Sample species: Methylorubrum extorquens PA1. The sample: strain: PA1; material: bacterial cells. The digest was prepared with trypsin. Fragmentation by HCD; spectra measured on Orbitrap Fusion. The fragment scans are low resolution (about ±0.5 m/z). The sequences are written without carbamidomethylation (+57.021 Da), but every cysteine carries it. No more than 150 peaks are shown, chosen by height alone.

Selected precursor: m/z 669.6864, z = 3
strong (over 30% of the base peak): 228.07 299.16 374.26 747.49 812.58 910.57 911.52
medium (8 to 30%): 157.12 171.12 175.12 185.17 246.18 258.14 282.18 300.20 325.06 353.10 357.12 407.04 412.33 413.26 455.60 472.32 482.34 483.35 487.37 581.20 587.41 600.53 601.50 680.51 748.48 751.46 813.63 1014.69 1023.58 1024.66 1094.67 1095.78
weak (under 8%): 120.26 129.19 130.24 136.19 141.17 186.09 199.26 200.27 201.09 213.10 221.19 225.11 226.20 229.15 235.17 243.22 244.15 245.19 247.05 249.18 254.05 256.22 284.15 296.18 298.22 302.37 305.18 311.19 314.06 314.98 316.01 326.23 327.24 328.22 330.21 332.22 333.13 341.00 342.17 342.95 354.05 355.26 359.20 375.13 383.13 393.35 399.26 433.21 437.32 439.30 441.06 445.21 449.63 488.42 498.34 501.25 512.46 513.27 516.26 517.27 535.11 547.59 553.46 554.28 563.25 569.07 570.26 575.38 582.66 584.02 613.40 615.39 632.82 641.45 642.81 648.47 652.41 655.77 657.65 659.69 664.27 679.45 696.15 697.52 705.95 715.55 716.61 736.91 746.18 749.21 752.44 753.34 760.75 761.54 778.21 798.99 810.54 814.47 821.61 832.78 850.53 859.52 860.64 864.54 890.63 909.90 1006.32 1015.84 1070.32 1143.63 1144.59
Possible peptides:
1. (pyro)-QLGAEVVALESDPDLIGAAR, 0.99
Modified residues: cyclisation to pyroglutamate on the N-terminus
Chemical formula: C87H143N23O31
Monoisotopic mass: 2006.0320 Da
Precursor mass error: +2.7 ppm
Intensity explained: 49%
Bond coverage: 16 of 19
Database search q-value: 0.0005
Order not shown by the fragments: Q1-L2, S11-D12, G17-A18
Matched peaks: y1-H2O = 157.12, y1 = 175.12, b2 = 225.11, y2-H2O = 228.07, y2 = 246.18, b3 = 282.18, y3-H2O = 299.16, b4 = 353.10, b4 isotope = 354.05, y4 = 374.26, y4 isotope = 375.13, y8²⁺ = 407.04, b5 = 482.34, b5 isotope = 483.35, y5 = 487.37, y5 isotope = 488.42, b6 = 581.20, y6 = 600.53, b7 = 680.51, y7 = 715.55, y7 isotope = 716.61, b8 = 751.46, y8 = 812.58, y8 isotope = 813.63, b9 = 864.54, y9-NH3 = 910.57, y9-NH3 isotope = 911.52, y10 = 1014.69, y10 isotope = 1015.84, y11 = 1143.63